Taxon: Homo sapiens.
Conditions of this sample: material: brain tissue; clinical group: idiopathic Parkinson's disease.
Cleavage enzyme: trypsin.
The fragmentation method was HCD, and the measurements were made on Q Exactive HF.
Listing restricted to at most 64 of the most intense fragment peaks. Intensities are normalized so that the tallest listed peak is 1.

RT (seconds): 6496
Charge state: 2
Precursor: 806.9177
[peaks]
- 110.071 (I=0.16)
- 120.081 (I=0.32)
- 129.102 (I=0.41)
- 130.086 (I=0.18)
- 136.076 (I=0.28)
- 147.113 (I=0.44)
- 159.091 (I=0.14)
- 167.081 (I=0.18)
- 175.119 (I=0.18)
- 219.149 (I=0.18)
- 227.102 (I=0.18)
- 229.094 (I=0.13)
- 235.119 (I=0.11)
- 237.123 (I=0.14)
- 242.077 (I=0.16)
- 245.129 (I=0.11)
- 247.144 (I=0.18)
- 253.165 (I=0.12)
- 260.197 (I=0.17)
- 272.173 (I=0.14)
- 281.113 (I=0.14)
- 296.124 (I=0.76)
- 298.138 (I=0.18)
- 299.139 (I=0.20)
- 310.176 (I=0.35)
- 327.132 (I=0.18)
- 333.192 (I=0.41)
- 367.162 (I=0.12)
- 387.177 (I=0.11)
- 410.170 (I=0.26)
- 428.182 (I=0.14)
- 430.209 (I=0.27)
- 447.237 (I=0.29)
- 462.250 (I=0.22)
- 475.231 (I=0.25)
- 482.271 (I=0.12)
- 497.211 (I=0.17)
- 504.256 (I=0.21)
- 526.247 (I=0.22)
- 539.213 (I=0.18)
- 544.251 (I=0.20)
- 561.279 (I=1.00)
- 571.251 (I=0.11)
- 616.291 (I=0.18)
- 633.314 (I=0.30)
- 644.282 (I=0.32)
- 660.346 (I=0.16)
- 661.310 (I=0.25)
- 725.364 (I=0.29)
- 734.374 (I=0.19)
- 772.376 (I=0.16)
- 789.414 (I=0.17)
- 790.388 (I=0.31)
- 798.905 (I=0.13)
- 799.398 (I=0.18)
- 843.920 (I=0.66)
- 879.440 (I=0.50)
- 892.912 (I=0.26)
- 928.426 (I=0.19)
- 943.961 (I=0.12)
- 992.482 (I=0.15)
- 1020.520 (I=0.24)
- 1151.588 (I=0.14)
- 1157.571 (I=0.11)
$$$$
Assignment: LRPDFGGPPVDVGMR
Conf.: 0.60
Other candidates: something unlisted [0.40]
Peak identities: {"imm F": 120.081, "y1": 175.119, "b2-NH3": 253.165, "y4": 462.250, "b4": 482.271, "b7-H2O": 725.364, "b11": 1151.588}